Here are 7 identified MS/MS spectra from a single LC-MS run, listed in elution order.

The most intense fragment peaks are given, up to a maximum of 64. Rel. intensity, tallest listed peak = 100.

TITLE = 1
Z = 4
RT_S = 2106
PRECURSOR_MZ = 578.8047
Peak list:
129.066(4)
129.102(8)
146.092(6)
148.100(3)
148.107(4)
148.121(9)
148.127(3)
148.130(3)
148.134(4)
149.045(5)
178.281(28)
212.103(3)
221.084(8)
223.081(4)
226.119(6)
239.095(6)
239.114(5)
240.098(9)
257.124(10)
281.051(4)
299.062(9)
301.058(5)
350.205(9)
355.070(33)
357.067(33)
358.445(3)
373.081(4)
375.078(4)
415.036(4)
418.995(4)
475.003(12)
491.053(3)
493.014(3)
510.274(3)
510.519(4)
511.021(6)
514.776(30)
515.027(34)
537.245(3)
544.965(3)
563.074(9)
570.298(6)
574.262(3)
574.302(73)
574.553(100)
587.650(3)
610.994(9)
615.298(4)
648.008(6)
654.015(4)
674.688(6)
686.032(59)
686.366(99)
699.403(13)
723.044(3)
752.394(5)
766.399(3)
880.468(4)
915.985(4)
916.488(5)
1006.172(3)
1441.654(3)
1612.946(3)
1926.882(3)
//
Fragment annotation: 699.403 (y6), 350.205 (y6++), 752.394 (y13++), 915.985 (y16++ +AQK), 610.994 (y16+++), 686.032 (y18+++ +PQ), 514.776 (y18++++), 257.124 (b2 +QQ), 880.468 (b8), 129.102 (y1-H2O), 239.114 (b2-H2O), 240.098 (b2-NH3), 574.302 (p-H2O++++), 574.553 (p-NH3++++), 515.027 (y18++++ iso1), 686.366 (y18+++ iso1), 916.488 (y16++ iso1)
Interpretation: QQPQAQKAQQSFDKPVEVQK - highly likely, 90%

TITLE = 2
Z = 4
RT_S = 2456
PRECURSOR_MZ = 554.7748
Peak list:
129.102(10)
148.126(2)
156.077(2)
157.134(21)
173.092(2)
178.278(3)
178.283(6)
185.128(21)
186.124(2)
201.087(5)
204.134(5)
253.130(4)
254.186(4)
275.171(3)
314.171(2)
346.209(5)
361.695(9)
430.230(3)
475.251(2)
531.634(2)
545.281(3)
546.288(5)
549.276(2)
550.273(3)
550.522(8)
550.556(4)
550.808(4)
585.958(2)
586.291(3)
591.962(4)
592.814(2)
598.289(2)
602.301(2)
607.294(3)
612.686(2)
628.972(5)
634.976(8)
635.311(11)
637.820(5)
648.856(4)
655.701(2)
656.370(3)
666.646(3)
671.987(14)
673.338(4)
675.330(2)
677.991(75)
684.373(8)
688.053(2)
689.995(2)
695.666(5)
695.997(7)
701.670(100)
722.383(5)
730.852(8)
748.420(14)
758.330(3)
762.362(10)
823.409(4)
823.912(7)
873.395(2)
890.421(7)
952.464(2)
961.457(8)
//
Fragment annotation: 204.134 (y2 +GK), 275.171 (y3 +A), 346.209 (y4 +A), 475.251 (y5 +E), 546.288 (y6 +A), 675.330 (y7 +E), 762.362 (y8 +S), 890.421 (y9 +Q), 961.457 (y10 +A), 545.281 (y11++ +K), 602.301 (y12++ +N), 637.820 (y13++ +A), 673.338 (y14++ +A), 730.852 (y15++ +D), 823.409 (y17++ +GK), 549.276 (y17+++), 591.962 (y18+++ +Q), 634.976 (y19+++ +E), 677.991 (y20+++ +E), 701.670 (y21+++ +A), 185.128 (b2 +IA), 314.171 (b3 +E), 129.102 (y1-H2O), 186.124 (y2-H2O), 873.395 (y9-NH3), 157.134 (a2), 550.273 (p-H2O++++), 550.522 (p-NH3++++), 173.092 (AE-CO internal), 201.087 (AE internal), 635.311 (y19+++ iso1), 823.912 (y17++ iso1)
Interpretation: IAEEQGKDAANKAQSEAEAAGK - almost certain, 99%

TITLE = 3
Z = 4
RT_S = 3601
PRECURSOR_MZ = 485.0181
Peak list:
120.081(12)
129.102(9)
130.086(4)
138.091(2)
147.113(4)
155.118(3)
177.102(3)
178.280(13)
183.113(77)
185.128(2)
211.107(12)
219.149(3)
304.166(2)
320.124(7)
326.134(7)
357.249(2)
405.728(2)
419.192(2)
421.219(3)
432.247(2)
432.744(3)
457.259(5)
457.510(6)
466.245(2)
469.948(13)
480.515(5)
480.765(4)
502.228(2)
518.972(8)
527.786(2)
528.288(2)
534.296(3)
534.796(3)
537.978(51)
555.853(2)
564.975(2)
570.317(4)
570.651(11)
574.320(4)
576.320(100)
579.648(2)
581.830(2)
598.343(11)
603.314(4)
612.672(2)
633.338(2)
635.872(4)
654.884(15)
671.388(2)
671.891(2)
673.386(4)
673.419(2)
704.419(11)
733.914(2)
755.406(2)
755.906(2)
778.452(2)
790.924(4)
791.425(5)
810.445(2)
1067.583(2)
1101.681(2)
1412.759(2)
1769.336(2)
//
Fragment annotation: 147.113 (y1 +K), 574.320 (y5), 673.386 (y6 +V), 810.445 (y7 +H), 405.728 (y7++), 1067.583 (y9 +KE), 534.296 (y9++), 598.343 (y10++ +K), 654.884 (y11++ +I), 704.419 (y12++ +V), 469.948 (y12+++), 518.972 (y13+++ +F), 537.978 (y14+++ +G), 576.320 (y15+++ +D), 457.259 (y16++++ +V), 211.107 (b2 +(pyro)-QV), 326.134 (b3 +D), 129.102 (y1-H2O), 130.086 (y1-NH3), 183.113 (a2), 480.515 (p-H2O++++), 480.765 (p-NH3++++), 185.128 (LA internal), 304.166 (GFV internal), 320.124 (DGF internal), 419.192 (VDGF internal), 120.081 (F immonium), 457.510 (y16++++ iso1), 534.796 (y9++ iso1)
Interpretation: (pyro)-QVDGFVIKKEHVENLAK - almost certain, 99%

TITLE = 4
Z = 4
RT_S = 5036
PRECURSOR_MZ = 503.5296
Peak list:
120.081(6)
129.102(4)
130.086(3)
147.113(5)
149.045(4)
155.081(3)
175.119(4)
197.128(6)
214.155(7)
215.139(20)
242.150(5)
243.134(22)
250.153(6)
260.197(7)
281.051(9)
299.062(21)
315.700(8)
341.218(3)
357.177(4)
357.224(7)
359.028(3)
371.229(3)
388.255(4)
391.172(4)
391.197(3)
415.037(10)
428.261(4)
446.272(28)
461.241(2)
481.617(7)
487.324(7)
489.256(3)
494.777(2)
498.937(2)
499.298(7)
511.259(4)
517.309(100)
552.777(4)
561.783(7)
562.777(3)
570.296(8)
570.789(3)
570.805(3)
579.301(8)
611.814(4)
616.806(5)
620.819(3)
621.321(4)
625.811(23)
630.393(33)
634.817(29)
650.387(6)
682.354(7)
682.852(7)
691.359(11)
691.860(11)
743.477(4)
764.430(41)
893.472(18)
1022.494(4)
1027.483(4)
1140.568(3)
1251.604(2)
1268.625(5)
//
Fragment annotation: 175.119 (y1 +R), 446.272 (y4 +ASI), 517.309 (y5 +A), 630.393 (y6 +I), 315.700 (y6++), 743.477 (y7 +I), 242.150 (b2 +QI), 1140.568 (b10), 570.789 (b10++), 1268.625 (b11 +Q), 634.817 (b11++), 691.359 (b12++ +I), 357.224 (y3-H2O), 428.261 (y4-H2O), 499.298 (y5-H2O), 250.153 (y5-H2O++), 1022.494 (b9-NH3), 511.259 (b9-H2O++), 561.783 (b10-H2O++), 1251.604 (b11-NH3), 625.811 (b11-H2O++), 682.354 (b12-H2O++), 682.852 (b12-NH3++), 214.155 (a2), 120.081 (F immonium), 691.860 (b12++ iso1)
Interpretation: QIFDIHGLDTQIIAASIR - highly likely, 90%

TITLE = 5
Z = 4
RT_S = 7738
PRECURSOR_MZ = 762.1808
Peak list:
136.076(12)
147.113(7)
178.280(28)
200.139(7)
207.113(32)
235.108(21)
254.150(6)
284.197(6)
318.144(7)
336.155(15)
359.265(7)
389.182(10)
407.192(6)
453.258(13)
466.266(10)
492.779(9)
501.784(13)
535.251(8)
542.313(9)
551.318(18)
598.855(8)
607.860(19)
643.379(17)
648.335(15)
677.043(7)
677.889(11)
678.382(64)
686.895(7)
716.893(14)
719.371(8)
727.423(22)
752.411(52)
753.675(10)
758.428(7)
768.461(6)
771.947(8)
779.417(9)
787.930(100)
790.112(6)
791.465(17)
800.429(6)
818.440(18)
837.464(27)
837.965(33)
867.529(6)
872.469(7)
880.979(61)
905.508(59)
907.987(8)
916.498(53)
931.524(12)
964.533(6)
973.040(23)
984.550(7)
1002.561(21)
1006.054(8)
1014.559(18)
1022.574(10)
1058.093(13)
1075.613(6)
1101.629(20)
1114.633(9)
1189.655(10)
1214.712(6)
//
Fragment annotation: 147.113 (y1 +K), 359.265 (y3 +LV), 678.382 (y6 +GFD), 791.465 (y7 +I), 905.508 (y8 +N), 453.258 (y8++), 1075.613 (y10 +GI), 1189.655 (y11 +N), 716.893 (y13++ +DK), 752.411 (y14++ +A), 787.930 (y15++ +A), 837.464 (y16++ +V), 880.979 (y17++ +S), 916.498 (y18++ +A), 973.040 (y19++ +L), 1022.574 (y20++ +V), 1058.093 (y21++ +A), 1114.633 (y22++ +L), 235.108 (b2 +AY), 336.155 (b3 +T), 407.192 (b4 +A), 535.251 (b5 +Q), 648.335 (b6 +I), 719.371 (b7 +A), 818.440 (b8 +V), 931.524 (b9 +L), 1002.561 (b10 +A), 1101.629 (b11 +V), 1214.712 (b12 +L), 1014.559 (b21++), 779.417 (y15-NH3++), 872.469 (y17-NH3++), 907.987 (y18-NH3++), 964.533 (y19-NH3++), 318.144 (b3-H2O), 389.182 (b4-H2O), 800.429 (b8-H2O), 984.550 (b10-H2O), 1006.054 (b21-NH3++), 207.113 (a2), 284.197 (IAV internal), 136.076 (Y immonium), 837.965 (y16++ iso1)
Interpretation: AYTAQIAVLAVLASVAADKNGINIGFDLVK - almost certain, 99%

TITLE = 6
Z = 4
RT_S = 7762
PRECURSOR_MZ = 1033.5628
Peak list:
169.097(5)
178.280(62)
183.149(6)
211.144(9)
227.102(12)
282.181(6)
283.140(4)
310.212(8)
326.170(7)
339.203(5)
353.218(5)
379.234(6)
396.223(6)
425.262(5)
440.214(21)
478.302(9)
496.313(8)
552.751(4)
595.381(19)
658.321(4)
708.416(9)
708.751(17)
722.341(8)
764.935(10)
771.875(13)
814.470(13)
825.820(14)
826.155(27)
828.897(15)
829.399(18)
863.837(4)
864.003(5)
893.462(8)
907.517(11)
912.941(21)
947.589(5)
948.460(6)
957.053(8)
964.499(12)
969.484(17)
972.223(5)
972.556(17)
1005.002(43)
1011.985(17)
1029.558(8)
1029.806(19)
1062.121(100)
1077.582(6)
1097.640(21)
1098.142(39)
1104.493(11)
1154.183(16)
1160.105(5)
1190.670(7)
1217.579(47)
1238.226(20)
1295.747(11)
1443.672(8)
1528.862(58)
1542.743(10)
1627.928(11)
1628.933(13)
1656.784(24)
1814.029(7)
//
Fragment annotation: 425.262 (y3 +LHR), 893.462 (y7), 964.499 (y8 +A), 1077.582 (y9 +I), 1190.670 (y10 +L), 1528.862 (y13 +PLQ), 764.935 (y13++), 1627.928 (y14 +V), 814.470 (y14++), 864.003 (y15++ +V), 1814.029 (y16 +S), 907.517 (y16++), 957.053 (y17++ +V), 1062.121 (y19++ +PL), 708.416 (y19+++), 1097.640 (y20++ +A), 1154.183 (y21++ +L), 1238.226 (y23++ +PA), 825.820 (y23+++), 863.837 (y24+++ +N), 972.223 (y27+++ +PEV), 1104.493 (b10), 552.751 (b10++), 1217.579 (b11 +L), 1443.672 (b13 +PE), 722.341 (b13++), 1542.743 (b14 +V), 771.875 (b14++), 1656.784 (b15 +N), 828.897 (b15++), 912.941 (b17++ +PA), 969.484 (b18++ +L), 1005.002 (b19++ +A), 1628.933 (y30-NH3++), 169.097 (PA internal), 183.149 (LP-CO internal), 211.144 (LP internal), 227.102 (PE internal), 282.181 (PAL internal), 283.140 (NPA internal), 310.212 (VLP internal), 326.170 (PEV internal), 339.203 (PLQ internal), 353.218 (PALA internal), 396.223 (NPAL internal), 440.214 (PEVN internal), 496.313 (PLVSV internal), 595.381 (PLVSVV internal), 708.751 (y19+++ iso1), 826.155 (y23+++ iso1), 829.399 (b15++ iso1), 1098.142 (y20++ iso1)
Interpretation: GLDDADDRFVLPEVNPALAPLVSVVPLQLIAYYAALHR - highly likely, 90%

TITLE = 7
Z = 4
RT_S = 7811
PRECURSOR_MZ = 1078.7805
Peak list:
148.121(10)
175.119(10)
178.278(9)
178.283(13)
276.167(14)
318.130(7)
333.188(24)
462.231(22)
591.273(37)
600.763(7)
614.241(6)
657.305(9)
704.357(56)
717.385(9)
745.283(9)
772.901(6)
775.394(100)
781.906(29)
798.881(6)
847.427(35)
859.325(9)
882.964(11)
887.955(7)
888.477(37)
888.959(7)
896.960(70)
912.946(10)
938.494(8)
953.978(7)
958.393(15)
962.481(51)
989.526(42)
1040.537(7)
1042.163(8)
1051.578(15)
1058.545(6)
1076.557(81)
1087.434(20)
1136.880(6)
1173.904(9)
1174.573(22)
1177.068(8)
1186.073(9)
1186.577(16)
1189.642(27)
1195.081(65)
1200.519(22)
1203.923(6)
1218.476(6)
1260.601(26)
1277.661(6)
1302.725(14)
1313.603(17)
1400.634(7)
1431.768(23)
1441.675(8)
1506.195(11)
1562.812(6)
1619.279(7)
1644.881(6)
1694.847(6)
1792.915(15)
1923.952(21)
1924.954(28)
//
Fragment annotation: 175.119 (y1 +R), 276.167 (y2 +T), 333.188 (y3 +G), 462.231 (y4 +E), 591.273 (y5 +E), 704.357 (y6 +I), 775.394 (y7 +A), 888.477 (y8 +I), 989.526 (y9 +T), 1076.557 (y10 +S), 1189.642 (y11 +I), 1302.725 (y12 +L), 1431.768 (y13 +E), 1644.881 (y15 +NV), 1195.081 (y22++), 1260.601 (y23++ +M), 318.130 (b3 +TTD), 938.494 (b9), 1051.578 (b10 +L), 717.385 (b14++), 1562.812 (b15 +E), 781.906 (b15++), 847.427 (b16++ +M), 1792.915 (b17 +V), 896.960 (b17++), 1923.952 (b18 +M), 962.481 (b18++), 1058.545 (y10-H2O), 1186.073 (y22-H2O++), 1186.577 (y22-NH3++), 772.901 (b15-H2O++), 887.955 (b17-H2O++), 614.241 (PGDNTE internal), 1924.954 (b18 iso1)
Interpretation: TTDVTGIIHLPEGVEMVMPGDNTEMNVELISTIAIEEGTR - almost certain, 99%

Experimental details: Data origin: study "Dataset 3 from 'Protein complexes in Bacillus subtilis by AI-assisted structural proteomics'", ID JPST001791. Source organism: Bacillus subtilis subsp. subtilis str. 168. In-cell crosslinking mass spectrometry with the cleavable crosslinker DSSO was used to map protein-protein interactions in Bacillus subtilis. For this dataset the soluble proteome of crosslinked cells was separated by protein size exclusion chromatography into pools, each digested, with crosslinked peptides enriched and fractionated by cation exchange and peptide size exclusion chromatography before LC-MS; results were used to validate AlphaFold-Multimer models. Sample conditions: strain: 168; material: cells, soluble proteome; treatment: in-cell crosslinking with DSSO; extract: crosslinked peptides enriched by cation exchange and size exclusion chromatography. The sample was digested using trypsin. The mass spectrometer used for acquisition was Orbitrap Fusion Lumos.